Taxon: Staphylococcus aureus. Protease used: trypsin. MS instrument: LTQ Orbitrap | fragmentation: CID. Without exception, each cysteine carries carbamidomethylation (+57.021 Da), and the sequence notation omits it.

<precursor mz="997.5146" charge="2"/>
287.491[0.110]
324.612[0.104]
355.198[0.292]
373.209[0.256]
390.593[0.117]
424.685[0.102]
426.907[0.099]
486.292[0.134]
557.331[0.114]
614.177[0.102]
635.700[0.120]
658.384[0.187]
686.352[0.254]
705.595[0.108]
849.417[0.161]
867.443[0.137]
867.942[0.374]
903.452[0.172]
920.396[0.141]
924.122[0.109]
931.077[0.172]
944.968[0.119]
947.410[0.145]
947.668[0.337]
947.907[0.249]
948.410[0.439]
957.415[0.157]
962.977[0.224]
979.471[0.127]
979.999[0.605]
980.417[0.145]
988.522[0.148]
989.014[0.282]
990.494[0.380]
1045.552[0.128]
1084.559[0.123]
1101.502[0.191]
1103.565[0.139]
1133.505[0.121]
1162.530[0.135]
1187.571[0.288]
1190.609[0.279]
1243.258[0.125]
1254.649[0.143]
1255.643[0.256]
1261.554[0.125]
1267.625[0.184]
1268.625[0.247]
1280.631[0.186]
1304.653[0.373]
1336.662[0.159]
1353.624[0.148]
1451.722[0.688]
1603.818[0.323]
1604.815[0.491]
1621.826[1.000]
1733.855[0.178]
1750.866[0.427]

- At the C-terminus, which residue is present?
  Lysine, K.

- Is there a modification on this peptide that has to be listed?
  No modification to report.

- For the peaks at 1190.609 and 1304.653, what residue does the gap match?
  The step is 114.044; asparagine (N) has residue mass 114.043 and matches it.

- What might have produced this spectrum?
  IQTSIFNSISNMTAIEPK (99%)

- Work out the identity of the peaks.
  373.209 = y3+, 486.292 = y4+, 557.331 = y5+, 658.384 = y6+, 990.494 = y9+, 1190.609 = y11+, 1304.653 = y12+, 1451.722 = y13+, 1336.662 = b12+, 1621.826 = b15+, 1750.866 = b16+, 355.198 = y3-H2O+, 867.942 = y16-H2O++, 1603.818 = b15-H2O+, 1604.815 = b15-NH3+, 1733.855 = b16-NH3+, 989.014 = precursor-NH3++

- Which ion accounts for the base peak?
  The ion b15+ gives the peak at m/z 1621.826; it corresponds to the first 15 residues (IQTSIFNSISNMTAI), charge 1+.

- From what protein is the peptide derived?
  Uncharacterized protein (yqhY, A0A0U1MNF6), residues 97 to 114 (not unique: other genes encoding it, 2).

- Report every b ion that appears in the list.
  b12, b15 and b16.